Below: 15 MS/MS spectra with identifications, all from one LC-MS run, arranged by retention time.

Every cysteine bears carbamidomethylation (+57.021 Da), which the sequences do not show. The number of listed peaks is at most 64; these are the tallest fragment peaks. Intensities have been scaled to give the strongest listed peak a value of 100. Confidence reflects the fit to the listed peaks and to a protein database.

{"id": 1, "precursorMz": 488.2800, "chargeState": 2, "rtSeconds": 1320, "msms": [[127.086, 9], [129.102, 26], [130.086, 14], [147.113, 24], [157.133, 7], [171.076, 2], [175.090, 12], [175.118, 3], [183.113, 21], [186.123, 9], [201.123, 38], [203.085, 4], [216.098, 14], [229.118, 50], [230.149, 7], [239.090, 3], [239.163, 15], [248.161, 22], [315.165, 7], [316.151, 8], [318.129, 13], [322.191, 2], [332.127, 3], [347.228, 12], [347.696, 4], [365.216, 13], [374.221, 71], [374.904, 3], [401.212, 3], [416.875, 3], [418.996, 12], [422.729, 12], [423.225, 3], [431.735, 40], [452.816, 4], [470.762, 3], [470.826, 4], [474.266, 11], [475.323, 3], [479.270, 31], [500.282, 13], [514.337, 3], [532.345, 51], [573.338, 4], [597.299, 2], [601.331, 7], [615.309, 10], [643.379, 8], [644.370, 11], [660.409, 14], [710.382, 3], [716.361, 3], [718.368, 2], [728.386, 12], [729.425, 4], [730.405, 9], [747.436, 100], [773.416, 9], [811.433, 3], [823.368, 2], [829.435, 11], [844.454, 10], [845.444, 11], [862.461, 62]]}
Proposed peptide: LDSQGKVTK 0.99
Interpreted peaks: 147.113 y1; 248.161 y2; 347.228 y3; 475.323 y4; 532.345 y5; 660.409 y6; 747.436 y7; 374.221 y7^2; 862.461 y8; 431.735 y8^2; 229.118 b2; 316.151 b3; 315.165 b6^2; 728.386 b7; 829.435 b8; 129.102 y1-18; 130.086 y1-17; 230.149 y2-18; 514.337 y5-18; 643.379 y6-17; 322.191 y6-17^2; 729.425 y7-18; 730.405 y7-17; 365.216 y7-18^2; 844.454 y8-18; 422.729 y8-18^2; 423.225 y8-17^2; 710.382 b7-18; 811.433 b8-18; 201.123 a2; 479.270 prec-18^2; 186.123 internal-GK; 216.098 internal-SQ; 401.212 internal-SQGK

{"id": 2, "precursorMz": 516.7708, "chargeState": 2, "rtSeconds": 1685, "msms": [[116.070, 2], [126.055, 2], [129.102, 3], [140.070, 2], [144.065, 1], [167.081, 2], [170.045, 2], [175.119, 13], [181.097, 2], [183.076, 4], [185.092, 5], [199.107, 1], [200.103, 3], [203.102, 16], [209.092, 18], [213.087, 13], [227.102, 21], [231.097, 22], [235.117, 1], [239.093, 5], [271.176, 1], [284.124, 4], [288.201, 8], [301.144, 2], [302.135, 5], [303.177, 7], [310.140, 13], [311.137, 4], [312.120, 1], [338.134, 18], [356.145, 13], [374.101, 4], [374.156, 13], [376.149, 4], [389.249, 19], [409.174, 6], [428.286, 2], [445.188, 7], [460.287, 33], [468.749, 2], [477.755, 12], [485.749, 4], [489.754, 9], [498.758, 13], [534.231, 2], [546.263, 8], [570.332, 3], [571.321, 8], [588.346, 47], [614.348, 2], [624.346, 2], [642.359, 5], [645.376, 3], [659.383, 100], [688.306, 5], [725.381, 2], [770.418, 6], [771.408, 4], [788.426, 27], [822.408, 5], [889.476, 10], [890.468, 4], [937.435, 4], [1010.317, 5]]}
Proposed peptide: (+42.01)-TTEAQATIR 0.99
Interpreted peaks: 175.119 y1; 288.201 y2; 389.249 y3; 460.287 y4; 588.346 y5; 659.383 y6; 788.426 y7; 889.476 y8; 144.065 b1; 374.156 b3; 445.188 b4; 271.176 y2-17; 570.332 y5-18; 571.321 y5-17; 642.359 y6-17; 770.418 y7-18; 227.102 b2-18; 356.145 b3-18; 116.070 a1; 200.103 internal-AQ; 203.102 internal-TE-28; 213.087 internal-TE-18; 231.097 internal-TE; 284.124 internal-TEA-18; 302.135 internal-TEA

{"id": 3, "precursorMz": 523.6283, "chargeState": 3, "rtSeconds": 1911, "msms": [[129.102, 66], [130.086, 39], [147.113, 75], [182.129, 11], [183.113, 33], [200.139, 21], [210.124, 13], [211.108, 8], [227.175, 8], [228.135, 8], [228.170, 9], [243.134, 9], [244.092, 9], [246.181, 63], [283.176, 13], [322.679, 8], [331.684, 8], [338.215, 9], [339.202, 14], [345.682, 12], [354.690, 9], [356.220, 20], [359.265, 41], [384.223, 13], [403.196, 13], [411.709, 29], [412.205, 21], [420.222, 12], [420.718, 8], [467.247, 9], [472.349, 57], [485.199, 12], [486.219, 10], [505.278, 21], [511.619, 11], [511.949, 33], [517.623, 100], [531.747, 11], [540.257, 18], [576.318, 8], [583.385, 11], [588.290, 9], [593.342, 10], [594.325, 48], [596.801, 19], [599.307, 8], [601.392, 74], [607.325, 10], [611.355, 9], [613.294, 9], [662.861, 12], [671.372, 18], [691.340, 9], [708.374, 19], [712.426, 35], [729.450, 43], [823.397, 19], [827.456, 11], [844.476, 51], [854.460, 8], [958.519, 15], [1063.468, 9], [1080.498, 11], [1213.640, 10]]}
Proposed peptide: QVKPSANDQELLVK 0.99
Interpreted peaks: 147.113 y1; 246.181 y2; 359.265 y3; 472.349 y4; 601.392 y5; 729.450 y6; 844.476 y7; 958.519 y8; 1213.640 y11; 607.325 y11^2; 671.372 y12^2; 228.135 b2; 611.355 b6; 420.718 b8^2; 129.102 y1-18; 130.086 y1-17; 228.170 y2-18; 583.385 y5-18; 712.426 y6-17; 356.220 y6-18^2; 827.456 y7-17; 662.861 y12-17^2; 210.124 b2-18; 211.108 b2-17; 338.215 b3-18; 339.202 b3-17; 593.342 b6-18; 594.325 b6-17; 708.374 b7-17; 354.690 b7-17^2; 823.397 b8-17; 411.709 b8-18^2; 412.205 b8-17^2; 1080.498 b10-17; 540.257 b10-18^2; 596.801 b11-18^2; 200.139 a2; 517.623 prec-18^3; 227.175 internal-LL; 243.134 internal-EL; 244.092 internal-DQ; 384.223 internal-KPSA; 485.199 internal-PSAND; 486.219 internal-DQEL

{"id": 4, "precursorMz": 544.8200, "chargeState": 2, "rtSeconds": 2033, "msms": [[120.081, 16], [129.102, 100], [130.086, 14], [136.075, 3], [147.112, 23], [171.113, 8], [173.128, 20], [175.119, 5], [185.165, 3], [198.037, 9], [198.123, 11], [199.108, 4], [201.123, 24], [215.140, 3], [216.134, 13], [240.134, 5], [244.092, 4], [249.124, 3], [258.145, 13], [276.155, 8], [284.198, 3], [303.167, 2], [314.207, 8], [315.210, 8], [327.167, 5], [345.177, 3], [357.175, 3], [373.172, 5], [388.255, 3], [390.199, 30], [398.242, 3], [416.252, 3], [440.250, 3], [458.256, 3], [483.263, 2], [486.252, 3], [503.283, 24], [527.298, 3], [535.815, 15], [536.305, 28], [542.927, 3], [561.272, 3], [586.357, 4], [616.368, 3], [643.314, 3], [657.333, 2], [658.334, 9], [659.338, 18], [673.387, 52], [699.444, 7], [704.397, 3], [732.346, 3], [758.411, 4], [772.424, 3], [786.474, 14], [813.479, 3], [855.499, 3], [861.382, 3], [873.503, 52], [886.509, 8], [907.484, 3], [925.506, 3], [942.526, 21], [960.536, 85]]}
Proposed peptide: KSSIGLINEK 0.99
Interpreted peaks: 147.112 y1; 276.155 y2; 390.199 y3; 503.283 y4; 616.368 y5; 673.387 y6; 786.474 y7; 873.503 y8; 960.536 y9; 216.134 b2; 303.167 b3; 416.252 b4; 586.357 b6; 699.444 b7; 813.479 b8; 942.526 b9; 129.102 y1-18; 130.086 y1-17; 258.145 y2-18; 373.172 y3-17; 486.252 y4-17; 855.499 y8-18; 198.123 b2-18; 199.108 b2-17; 398.242 b4-18; 925.506 b9-17; 388.255 a4; 535.815 prec-18^2; 536.305 prec-17^2; 171.113 internal-IG; 173.128 internal-SI-28; 201.123 internal-SI; 244.092 internal-NE; 284.198 internal-IGL; 345.177 internal-SSIG; 357.175 internal-INE

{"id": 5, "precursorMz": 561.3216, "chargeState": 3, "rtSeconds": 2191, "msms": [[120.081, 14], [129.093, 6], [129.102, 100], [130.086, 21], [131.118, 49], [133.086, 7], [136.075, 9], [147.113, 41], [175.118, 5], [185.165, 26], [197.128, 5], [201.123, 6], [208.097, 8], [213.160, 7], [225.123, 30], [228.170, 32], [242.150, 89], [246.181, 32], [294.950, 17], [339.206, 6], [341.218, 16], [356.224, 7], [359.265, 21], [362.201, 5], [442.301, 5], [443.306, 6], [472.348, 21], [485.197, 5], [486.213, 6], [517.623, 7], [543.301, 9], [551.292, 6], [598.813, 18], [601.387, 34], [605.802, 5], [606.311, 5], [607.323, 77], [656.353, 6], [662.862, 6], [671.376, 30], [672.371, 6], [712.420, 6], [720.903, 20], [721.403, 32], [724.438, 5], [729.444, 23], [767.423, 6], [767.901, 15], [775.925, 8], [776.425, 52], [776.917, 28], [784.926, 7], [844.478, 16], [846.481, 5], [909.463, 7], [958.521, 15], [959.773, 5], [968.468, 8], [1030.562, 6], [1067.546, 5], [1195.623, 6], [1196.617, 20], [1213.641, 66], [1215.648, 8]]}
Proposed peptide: LQVKPSANDQELLVK 0.99
Interpreted peaks: 147.113 y1; 246.181 y2; 359.265 y3; 472.348 y4; 601.387 y5; 729.444 y6; 844.478 y7; 958.521 y8; 1213.641 y11; 607.323 y11^2; 671.376 y12^2; 720.903 y13^2; 784.926 y14^2; 242.150 b2; 341.218 b3; 724.438 b7; 605.802 b11^2; 129.102 y1-18; 130.086 y1-17; 228.170 y2-18; 712.420 y6-17; 356.224 y6-18^2; 1195.623 y11-18; 1196.617 y11-17; 598.813 y11-17^2; 662.862 y12-17^2; 775.925 y14-18^2; 776.425 y14-17^2; 225.123 b2-17; 185.165 internal-LV-28; 213.160 internal-LV; 485.197 internal-PSAND; 721.403 y13^2+i

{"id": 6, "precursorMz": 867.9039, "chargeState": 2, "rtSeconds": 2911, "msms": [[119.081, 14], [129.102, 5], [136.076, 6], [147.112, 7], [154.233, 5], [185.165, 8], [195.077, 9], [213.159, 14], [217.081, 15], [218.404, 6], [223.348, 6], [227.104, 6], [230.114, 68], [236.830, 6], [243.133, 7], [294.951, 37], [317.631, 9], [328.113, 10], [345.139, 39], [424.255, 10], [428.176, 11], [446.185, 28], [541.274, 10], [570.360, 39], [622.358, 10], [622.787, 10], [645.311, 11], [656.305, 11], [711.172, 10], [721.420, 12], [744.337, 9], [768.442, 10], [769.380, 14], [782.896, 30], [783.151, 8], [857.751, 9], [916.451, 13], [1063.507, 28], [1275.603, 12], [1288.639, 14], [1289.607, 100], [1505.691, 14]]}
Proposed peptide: TQDTPEFFIDQ(+0.98)GHAK 0.99
Interpreted peaks: 147.112 y1; 541.274 y5; 656.305 y6; 769.380 y7; 916.451 y8; 1063.507 y9; 1289.607 y11; 645.311 y11^2; 1505.691 y13; 230.114 b2; 345.139 b3; 446.185 b4; 129.102 y1-18; 744.337 y13-18^2; 328.113 b3-17; 428.176 b4-18; 217.081 internal-DT; 227.104 internal-PE

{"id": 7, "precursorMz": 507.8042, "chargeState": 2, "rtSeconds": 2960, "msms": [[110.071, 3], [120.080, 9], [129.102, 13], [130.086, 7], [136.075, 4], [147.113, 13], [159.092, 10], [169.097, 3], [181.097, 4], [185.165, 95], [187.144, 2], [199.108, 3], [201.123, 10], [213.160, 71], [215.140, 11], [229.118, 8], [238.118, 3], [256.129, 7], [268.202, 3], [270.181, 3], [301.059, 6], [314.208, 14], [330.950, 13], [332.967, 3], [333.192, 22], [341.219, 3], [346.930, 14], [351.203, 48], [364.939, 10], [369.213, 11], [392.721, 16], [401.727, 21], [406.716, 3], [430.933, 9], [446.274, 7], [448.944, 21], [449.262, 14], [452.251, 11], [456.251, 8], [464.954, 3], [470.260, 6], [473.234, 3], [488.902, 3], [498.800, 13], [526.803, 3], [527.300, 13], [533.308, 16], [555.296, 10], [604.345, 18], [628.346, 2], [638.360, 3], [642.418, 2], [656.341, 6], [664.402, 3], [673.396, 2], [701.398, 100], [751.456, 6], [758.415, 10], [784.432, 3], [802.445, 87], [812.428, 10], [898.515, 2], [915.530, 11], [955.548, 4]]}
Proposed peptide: VLTPASLWK 0.99
Interpreted peaks: 147.113 y1; 333.192 y2; 446.274 y3; 533.308 y4; 604.345 y5; 701.398 y6; 351.203 y6^2; 802.445 y7; 401.727 y7^2; 915.530 y8; 213.160 b2; 314.208 b3; 129.102 y1-18; 130.086 y1-17; 784.432 y7-18; 392.721 y7-18^2; 449.262 y8-18^2; 664.402 b7-18; 185.165 a2; 498.800 prec-18^2; 169.097 internal-PA; 181.097 internal-TP-18; 187.144 internal-LT-28; 199.108 internal-TP; 201.123 internal-SL; 215.140 internal-LT; 238.118 internal-PAS-18; 256.129 internal-PAS; 369.213 internal-PASL; 555.296 internal-PASLW; 159.092 W immonium

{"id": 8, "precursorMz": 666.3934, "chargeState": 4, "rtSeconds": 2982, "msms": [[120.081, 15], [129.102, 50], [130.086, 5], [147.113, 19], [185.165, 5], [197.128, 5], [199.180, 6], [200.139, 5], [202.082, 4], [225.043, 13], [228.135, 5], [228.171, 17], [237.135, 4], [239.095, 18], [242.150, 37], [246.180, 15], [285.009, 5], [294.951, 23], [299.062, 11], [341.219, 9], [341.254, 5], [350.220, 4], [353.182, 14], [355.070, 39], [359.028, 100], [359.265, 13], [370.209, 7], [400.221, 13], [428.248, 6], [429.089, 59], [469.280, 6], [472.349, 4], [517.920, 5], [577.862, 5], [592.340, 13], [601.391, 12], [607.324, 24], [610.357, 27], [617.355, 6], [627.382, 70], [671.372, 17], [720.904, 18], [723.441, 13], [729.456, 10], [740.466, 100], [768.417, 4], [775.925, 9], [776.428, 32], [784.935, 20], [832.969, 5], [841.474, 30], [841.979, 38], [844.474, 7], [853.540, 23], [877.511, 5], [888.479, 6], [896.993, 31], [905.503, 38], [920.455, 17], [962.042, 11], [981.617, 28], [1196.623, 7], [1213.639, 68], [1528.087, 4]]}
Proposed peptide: KVITANILQLQVKPSANDQELLVK 0.99
Interpreted peaks: 147.113 y1; 246.180 y2; 359.265 y3; 472.349 y4; 601.391 y5; 729.456 y6; 844.474 y7; 1213.639 y11; 607.324 y11^2; 671.372 y12^2; 720.904 y13^2; 784.935 y14^2; 841.474 y15^2; 905.503 y16^2; 962.042 y17^2; 228.171 b2; 341.254 b3; 627.382 b6; 740.466 b7; 853.540 b8; 981.617 b9; 129.102 y1-18; 130.086 y1-17; 1196.623 y11-17; 775.925 y14-18^2; 776.428 y14-17^2; 832.969 y15-17^2; 896.993 y16-17^2; 610.357 b6-17; 723.441 b7-17; 200.139 internal-NI-28; 228.135 internal-NI; 242.150 internal-LQ; 341.219 internal-NIL; 370.209 internal-QLQ; 400.221 internal-ITAN; 841.979 y15^2+i

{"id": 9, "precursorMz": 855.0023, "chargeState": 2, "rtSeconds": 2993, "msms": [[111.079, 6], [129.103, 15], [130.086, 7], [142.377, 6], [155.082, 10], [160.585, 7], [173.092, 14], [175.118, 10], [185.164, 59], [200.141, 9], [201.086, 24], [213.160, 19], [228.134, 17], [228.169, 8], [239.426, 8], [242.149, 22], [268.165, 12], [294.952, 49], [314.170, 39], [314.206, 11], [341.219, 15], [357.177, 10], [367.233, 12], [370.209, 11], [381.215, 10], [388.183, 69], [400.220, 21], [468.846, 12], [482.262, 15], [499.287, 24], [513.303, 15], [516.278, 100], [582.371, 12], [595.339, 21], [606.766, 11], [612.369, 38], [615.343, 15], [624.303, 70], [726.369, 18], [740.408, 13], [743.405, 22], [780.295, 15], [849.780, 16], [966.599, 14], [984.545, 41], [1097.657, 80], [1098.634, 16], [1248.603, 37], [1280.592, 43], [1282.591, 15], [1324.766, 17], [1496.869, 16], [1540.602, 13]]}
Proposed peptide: VITANILQLQVKPSAN 0.99
Interpreted peaks: 388.183 y4; 516.278 y5; 615.343 y6; 743.405 y7; 984.545 y9; 1324.766 y12; 213.160 b2; 314.206 b3; 499.287 b5; 612.369 b6; 966.599 b9; 726.369 y7-17; 740.408 y14-17^2; 367.233 b4-18; 482.262 b5-17; 595.339 b6-17; 185.164 a2; 155.082 internal-TA-18; 173.092 internal-TA; 200.141 internal-NI-28; 228.134 internal-NI; 228.169 internal-VK; 242.149 internal-LQ; 341.219 internal-NIL; 370.209 internal-QLQ; 400.220 internal-ITAN

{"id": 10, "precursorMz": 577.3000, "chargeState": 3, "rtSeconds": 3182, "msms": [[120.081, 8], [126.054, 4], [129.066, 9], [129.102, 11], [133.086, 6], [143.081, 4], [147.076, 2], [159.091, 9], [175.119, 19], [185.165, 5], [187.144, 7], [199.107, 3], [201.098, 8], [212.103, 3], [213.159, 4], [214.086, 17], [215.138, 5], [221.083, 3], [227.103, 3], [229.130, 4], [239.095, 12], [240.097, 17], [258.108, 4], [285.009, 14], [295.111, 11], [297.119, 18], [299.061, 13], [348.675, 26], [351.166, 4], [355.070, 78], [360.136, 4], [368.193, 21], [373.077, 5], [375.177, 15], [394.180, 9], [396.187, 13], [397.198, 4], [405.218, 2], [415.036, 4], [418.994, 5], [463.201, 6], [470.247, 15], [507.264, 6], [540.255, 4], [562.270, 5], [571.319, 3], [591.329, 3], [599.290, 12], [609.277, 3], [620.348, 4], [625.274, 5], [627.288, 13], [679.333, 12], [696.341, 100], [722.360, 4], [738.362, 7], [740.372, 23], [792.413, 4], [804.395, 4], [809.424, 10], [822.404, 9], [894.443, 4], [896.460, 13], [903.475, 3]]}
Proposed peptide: FM(+15.99)VLLDSVLPESAHR 0.90
Interpreted peaks: 175.119 y1; 470.247 y4; 599.290 y5; 696.341 y6; 348.675 y6^2; 809.424 y7; 405.218 y7^2; 295.111 b2; 394.180 b3; 507.264 b4; 620.348 b5; 822.404 b7; 804.395 b7-18; 120.081 F immonium

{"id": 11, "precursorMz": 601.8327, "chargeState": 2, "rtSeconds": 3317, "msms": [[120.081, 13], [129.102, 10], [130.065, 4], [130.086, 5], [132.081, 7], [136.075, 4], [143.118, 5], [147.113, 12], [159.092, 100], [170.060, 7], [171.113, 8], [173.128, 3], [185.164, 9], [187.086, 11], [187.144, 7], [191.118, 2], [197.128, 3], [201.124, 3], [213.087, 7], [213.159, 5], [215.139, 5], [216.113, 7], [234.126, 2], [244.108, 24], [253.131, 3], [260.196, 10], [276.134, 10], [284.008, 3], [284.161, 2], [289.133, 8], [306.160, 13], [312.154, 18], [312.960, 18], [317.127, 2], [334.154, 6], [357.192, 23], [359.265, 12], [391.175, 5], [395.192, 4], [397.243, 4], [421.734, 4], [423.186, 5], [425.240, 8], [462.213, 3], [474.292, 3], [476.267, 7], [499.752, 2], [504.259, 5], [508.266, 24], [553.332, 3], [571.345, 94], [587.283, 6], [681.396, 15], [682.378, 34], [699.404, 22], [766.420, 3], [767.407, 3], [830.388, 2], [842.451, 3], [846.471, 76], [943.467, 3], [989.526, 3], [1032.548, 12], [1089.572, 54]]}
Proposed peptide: IGWFQPDVLK 0.99
Interpreted peaks: 147.113 y1; 260.196 y2; 359.265 y3; 474.292 y4; 571.345 y5; 699.404 y6; 846.471 y7; 1032.548 y8; 1089.572 y9; 171.113 b2; 357.192 b3; 504.259 b4; 943.467 b8; 129.102 y1-18; 130.086 y1-17; 553.332 y5-18; 681.396 y6-18; 682.378 y6-17; 508.266 y8-17^2; 143.118 a2; 476.267 a4; 185.164 internal-VL-28; 213.087 internal-PD; 213.159 internal-VL; 216.113 internal-GW-28; 244.108 internal-GW; 276.134 internal-FQ; 306.160 internal-WF-28; 312.154 internal-PDV; 334.154 internal-WF; 391.175 internal-GWF; 425.240 internal-PDVL; 462.213 internal-WFQ; 120.081 F immonium; 159.092 W immonium

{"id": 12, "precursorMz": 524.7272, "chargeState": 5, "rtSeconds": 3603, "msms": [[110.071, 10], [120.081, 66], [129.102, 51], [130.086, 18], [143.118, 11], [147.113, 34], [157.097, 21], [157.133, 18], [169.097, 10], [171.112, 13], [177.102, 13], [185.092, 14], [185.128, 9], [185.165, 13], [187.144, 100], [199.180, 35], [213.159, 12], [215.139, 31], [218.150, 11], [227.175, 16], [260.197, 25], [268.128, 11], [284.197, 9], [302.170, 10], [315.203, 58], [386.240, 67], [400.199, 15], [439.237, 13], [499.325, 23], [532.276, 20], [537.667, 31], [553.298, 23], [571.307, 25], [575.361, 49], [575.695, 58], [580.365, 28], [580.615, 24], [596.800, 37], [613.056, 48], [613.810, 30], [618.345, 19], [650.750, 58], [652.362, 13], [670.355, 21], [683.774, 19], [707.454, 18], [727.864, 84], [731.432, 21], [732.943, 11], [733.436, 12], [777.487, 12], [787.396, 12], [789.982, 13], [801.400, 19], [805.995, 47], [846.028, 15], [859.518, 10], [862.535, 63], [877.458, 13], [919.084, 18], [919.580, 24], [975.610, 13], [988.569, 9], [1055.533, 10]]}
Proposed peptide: TLSPTAVLILGPKVIKEKLTQELK 0.99
Interpreted peaks: 147.113 y1; 260.197 y2; 618.345 y5; 731.432 y6; 859.518 y7; 988.569 y8; 777.487 y13^2; 805.995 y14^2; 537.667 y14^3; 862.535 y15^2; 575.361 y15^3; 919.084 y16^2; 613.056 y16^3; 975.610 y17^2; 650.750 y17^3; 683.774 y18^3; 707.454 y19^3; 215.139 b2; 302.170 b3; 571.307 b6; 129.102 y1-18; 130.086 y1-17; 553.298 b6-18; 652.362 b7-18; 187.144 a2; 143.118 internal-AV-28; 157.097 internal-SP-28; 171.112 internal-AV; 185.092 internal-SP; 185.165 internal-VL-28; 199.180 internal-LI-28; 213.159 internal-VL; 227.175 internal-LI; 284.197 internal-AVL; 386.240 internal-KEK; 499.325 internal-IKEK; 575.695 y15^3+i; 919.580 y16^2+i

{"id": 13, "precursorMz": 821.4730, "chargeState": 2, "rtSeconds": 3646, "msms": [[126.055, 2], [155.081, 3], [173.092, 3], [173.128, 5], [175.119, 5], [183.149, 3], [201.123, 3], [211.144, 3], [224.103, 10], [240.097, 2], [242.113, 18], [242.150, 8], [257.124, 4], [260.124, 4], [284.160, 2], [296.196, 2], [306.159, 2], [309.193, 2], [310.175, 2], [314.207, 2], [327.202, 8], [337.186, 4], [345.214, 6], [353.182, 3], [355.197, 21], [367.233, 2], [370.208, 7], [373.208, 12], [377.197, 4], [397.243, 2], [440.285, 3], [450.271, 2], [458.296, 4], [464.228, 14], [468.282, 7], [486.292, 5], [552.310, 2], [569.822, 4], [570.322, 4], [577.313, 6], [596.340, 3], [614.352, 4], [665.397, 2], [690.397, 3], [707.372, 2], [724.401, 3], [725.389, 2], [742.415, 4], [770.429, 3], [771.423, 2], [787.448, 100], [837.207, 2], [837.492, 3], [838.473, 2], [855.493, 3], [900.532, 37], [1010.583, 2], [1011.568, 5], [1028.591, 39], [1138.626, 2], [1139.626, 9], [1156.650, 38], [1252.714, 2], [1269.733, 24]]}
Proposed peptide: ATSILQQLPLLSAMR 0.99
Interpreted peaks: 175.119 y1; 306.159 y2; 377.197 y3; 464.228 y4; 577.313 y5; 690.397 y6; 787.448 y7; 900.532 y8; 1028.591 y9; 1156.650 y10; 1269.733 y11; 173.092 b2; 260.124 b3; 373.208 b4; 486.292 b5; 614.352 b6; 742.415 b7; 855.493 b8; 770.429 y7-17; 1010.583 y9-18; 1011.568 y9-17; 1139.626 y10-17; 569.822 y10-18^2; 1252.714 y11-17; 155.081 b2-18; 242.113 b3-18; 355.197 b4-18; 468.282 b5-18; 596.340 b6-18; 724.401 b7-18; 725.389 b7-17; 838.473 b8-17; 345.214 a4; 458.296 a5; 173.128 internal-SI-28; 183.149 internal-LP-28; 201.123 internal-SI; 211.144 internal-LP; 242.150 internal-LQ; 257.124 internal-QQ; 296.196 internal-SIL-18; 314.207 internal-SIL; 370.208 internal-LQQ; 570.322 y10-18^2+i

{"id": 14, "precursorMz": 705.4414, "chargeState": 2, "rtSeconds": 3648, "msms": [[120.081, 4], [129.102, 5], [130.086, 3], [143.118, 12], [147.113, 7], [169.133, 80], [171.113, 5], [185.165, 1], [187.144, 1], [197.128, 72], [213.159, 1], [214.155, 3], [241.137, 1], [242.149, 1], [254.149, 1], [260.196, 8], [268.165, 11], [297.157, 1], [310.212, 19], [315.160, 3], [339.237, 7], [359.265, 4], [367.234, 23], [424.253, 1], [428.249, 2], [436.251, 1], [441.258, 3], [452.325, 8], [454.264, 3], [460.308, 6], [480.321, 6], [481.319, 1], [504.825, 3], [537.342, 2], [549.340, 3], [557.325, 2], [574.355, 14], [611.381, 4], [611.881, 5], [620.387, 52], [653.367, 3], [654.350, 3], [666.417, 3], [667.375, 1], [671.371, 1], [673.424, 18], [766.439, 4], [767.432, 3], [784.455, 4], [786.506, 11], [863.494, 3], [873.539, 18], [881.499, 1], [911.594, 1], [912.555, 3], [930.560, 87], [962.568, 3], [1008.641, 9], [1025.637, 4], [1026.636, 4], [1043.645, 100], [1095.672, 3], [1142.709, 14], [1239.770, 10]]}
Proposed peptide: GIPVLGSLVNTVLK 0.99
Interpreted peaks: 147.113 y1; 260.196 y2; 359.265 y3; 460.308 y4; 574.355 y5; 673.424 y6; 786.506 y7; 873.539 y8; 930.560 y9; 1043.645 y10; 1142.709 y11; 1239.770 y12; 620.387 y12^2; 171.113 b2; 268.165 b3; 367.234 b4; 480.321 b5; 537.342 b6; 129.102 y1-18; 130.086 y1-17; 557.325 y5-17; 912.555 y9-18; 1025.637 y10-18; 611.381 y12-18^2; 143.118 a2; 339.237 a4; 452.325 a5; 169.133 internal-PV-28; 185.165 internal-VL-28; 197.128 internal-PV; 213.159 internal-VL; 310.212 internal-IPV; 428.249 internal-LVNT; 454.264 internal-PVLGS; 611.881 y12-18^2+i; 1026.636 y10-18+i

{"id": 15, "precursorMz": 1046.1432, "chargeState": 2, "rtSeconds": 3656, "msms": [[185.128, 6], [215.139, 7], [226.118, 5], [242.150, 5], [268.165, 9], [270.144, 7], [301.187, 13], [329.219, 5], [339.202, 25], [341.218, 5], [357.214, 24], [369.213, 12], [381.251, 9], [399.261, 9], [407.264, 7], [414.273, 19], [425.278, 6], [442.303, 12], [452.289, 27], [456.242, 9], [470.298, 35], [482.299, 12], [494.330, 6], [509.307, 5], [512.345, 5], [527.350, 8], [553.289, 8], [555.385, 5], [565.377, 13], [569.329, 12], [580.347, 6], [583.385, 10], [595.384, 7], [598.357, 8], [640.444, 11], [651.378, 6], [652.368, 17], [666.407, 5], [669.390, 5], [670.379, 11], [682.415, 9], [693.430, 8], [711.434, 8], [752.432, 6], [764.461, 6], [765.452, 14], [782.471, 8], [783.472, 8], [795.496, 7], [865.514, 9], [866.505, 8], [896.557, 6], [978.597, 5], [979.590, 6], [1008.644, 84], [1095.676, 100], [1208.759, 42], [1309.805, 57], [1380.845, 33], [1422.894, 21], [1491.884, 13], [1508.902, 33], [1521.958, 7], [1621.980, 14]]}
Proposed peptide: LAATLIQATLSPTAVLILGPK 0.99
Interpreted peaks: 301.187 y3; 414.273 y4; 527.350 y5; 640.444 y6; 1008.644 y10; 1095.676 y11; 1208.759 y12; 1309.805 y13; 1380.845 y14; 1508.902 y15; 1621.980 y16; 185.128 b2; 357.214 b4; 470.298 b5; 583.385 b6; 711.434 b7; 782.471 b8; 682.415 y14-17^2; 1491.884 y15-17; 339.202 b4-18; 452.289 b5-18; 565.377 b6-18; 693.430 b7-18; 764.461 b8-18; 765.452 b8-17; 865.514 b9-18; 866.505 b9-17; 978.597 b10-18; 979.590 b10-17; 329.219 a4; 442.303 a5; 555.385 a6; 215.139 internal-TL; 242.150 internal-IQ; 268.165 internal-LGP; 270.144 internal-PTA; 369.213 internal-PTAV; 381.251 internal-ILGP; 399.261 internal-ATLI; 482.299 internal-PTAVL; 595.384 internal-PTAVLI

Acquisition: Species: Homo sapiens. Fragmentation type: HCD.